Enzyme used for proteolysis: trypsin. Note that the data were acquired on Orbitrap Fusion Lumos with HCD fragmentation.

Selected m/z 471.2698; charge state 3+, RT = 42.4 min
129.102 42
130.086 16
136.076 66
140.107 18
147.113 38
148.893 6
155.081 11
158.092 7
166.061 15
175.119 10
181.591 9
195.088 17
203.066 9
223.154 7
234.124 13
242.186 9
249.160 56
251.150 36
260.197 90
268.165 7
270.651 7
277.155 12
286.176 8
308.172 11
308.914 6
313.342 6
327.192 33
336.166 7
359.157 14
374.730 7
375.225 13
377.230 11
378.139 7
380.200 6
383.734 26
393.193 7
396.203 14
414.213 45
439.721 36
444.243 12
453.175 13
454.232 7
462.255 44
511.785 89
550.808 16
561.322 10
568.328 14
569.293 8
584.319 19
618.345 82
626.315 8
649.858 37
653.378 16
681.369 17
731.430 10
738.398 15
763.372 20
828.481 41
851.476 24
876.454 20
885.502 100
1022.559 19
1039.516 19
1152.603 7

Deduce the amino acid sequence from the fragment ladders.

Precursor m/z = 471.2698, charge = 3+, neutral mass = 1410.788 Da.

y series, read from the C-terminus, starting from water plus a proton (19.018):
y1 147.113: +128.095 = K
y2 260.197: +113.084 = L/I
y3 375.225: +115.028 = D
y4 462.255: +87.030 = S
y5 561.322: +99.067 = V
y6 618.345: +57.023 = G
y7 731.430: +113.085 = L/I
y8 828.481: +97.051 = P
y9 885.502: +57.021 = G
y10 1022.559: +137.057 = H
Remaining mass between the last y ion and MH+: 389.24 = unidentified residues

b series, N-terminal residue first, counted from a proton (1.007):
b2 277.155: +276.148 = possibly L/I + Y (order not shown)
b? 584.319: +307.164 = unidentified residues
b? 681.369: +97.050 = P
b? 851.476: +170.107 = possibly A + V, or G + L/I (order not shown)
b? 1152.603: +301.127 = unidentified residues
Final b -> MH+ less water: 241.18 = possibly K + L/I (order not shown)

Given the precursor mass, the b ion at 277.155 and the y ion at 1022.559 break bonds that are 113.09 apart: L/I

That gives (276.148 Da)LHGPLGVSDLK; these steps do not settle the rest. L = Leu or Ile.

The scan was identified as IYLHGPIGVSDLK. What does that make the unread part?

276.148: IY, 276.147 by calculation
Whole peptide: calculated 1410.787 Da, measured 1410.788.

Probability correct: 99%
Matched peaks: 147.113 -> y1; 260.197 -> y2; 375.225 -> y3; 462.255 -> y4; 561.322 -> y5; 618.345 -> y6; 731.430 -> y7; 828.481 -> y8; 885.502 -> y9; 1022.559 -> y10; 511.785 -> y10++; 568.328 -> y11++; 649.858 -> y12++; 277.155 -> b2; 584.319 -> b5; 681.369 -> b6; 851.476 -> b8; 1152.603 -> b11; 129.102 -> y1-H2O; 130.086 -> y1-NH3; 242.186 -> y2-H2O; 444.243 -> y4-H2O; 249.160 -> a2; 653.378 -> a6; 155.081 -> internal GP; 195.088 -> internal HG; 203.066 -> internal SD; 223.154 -> internal LH-CO; 251.150 -> internal LH; 268.165 -> internal GPI; 308.172 -> internal LHG; 359.157 -> internal GVSD; 414.213 -> internal YLH; 569.293 -> internal PIGVSD; 136.076 -> immonium Y